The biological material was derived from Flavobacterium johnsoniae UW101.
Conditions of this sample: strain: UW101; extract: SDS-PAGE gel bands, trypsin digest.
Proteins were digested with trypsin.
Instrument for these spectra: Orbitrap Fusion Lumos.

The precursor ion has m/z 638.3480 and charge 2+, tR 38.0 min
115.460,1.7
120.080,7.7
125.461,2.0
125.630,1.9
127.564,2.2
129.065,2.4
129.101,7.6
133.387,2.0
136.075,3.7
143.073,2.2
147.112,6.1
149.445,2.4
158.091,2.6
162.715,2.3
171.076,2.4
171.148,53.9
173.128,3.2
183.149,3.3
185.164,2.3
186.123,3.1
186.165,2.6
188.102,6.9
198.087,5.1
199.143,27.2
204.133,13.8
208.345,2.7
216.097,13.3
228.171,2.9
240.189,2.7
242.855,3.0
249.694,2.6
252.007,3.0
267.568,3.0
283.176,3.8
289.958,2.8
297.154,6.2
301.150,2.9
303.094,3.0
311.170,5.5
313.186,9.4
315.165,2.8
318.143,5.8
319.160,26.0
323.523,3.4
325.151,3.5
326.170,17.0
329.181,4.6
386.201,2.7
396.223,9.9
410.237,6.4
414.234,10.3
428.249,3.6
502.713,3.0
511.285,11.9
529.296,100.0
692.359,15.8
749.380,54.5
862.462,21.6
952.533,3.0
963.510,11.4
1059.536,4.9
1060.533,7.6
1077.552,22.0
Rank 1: not identified